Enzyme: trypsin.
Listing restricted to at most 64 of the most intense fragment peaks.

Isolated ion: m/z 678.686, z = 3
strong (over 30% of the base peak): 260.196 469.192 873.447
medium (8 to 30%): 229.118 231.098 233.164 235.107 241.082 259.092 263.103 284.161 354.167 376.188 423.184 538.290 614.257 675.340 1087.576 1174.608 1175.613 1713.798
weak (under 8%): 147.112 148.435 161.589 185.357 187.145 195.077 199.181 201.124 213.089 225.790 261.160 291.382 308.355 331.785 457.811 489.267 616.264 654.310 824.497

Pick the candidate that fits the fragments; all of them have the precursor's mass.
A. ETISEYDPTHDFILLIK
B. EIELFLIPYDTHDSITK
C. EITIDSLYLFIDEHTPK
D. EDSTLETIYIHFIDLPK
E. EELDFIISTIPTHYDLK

Option E.

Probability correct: 99%
Annotated peaks: [(873.447, "y7"), (469.192, "b4-H2O"), (260.196, "y2"), (231.098, "a2"), (1175.613, "y10 13C"), (614.257, "int(PTHYD)"), (376.188, "int(LDF)"), (1174.608, "y10"), (235.107, "int(DF-CO)"), (259.092, "b2"), (241.082, "b2-H2O"), (233.164, "int(FI-CO)"), (263.103, "int(DF)"), (354.167, "b3-H2O"), (229.118, "int(LD)"), (675.340, "y5"), (1087.576, "y9"), (538.290, "y4"), (616.264, "b5-H2O"), (201.124, "int(IS)"), (261.160, "int(FI)"), (489.267, "int(LDFI)"), (147.112, "y1")]